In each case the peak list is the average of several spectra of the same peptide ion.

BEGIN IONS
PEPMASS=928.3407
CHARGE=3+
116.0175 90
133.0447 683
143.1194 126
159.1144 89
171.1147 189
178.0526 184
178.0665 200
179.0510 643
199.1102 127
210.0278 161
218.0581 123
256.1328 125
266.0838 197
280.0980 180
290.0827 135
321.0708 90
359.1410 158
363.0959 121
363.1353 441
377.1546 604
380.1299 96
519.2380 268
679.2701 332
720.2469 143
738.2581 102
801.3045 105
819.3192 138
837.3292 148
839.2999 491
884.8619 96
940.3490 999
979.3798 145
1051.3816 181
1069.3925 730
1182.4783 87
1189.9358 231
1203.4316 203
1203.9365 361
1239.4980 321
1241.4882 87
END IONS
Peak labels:
940.3490 → y_7
1069.3925 → y_8
133.0447 → imm(C(cam))
179.0510 → y_1
839.2999 → y_6
363.1353 → y_3
679.2701 → y_5
1239.4980 → y_10
519.2380 → y_4
266.0838 → y_2
171.1147 → internal GL
1051.3816 → y_8-18
837.3292 → b_8
720.2469 → b_7-18
819.3192 → b_8-18
143.1194 → internal GL-28
256.1328 → b_3-18
218.0581 → internal C[+57.0215]G
363.0959 → internal C[+57.0215]SD
738.2581 → b_7
321.0708 → internal C[+57.0215]C[+57.0215]
159.1144 → a_2
1182.4783 → y_9
Match: VSSC[+57.0215]C[+57.0215]GSVC[+57.0215]SDQGC[+57.0215]GLETC[+57.0215]C[+57.0215]RPSC[+57.0215], 99%
Molecular formula: C101H167N35O43S7
Share of listed intensity explained: 68%
Species: Homo sapiens

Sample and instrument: The sample material stems from Homo sapiens. How were the ions fragmented? By HCD.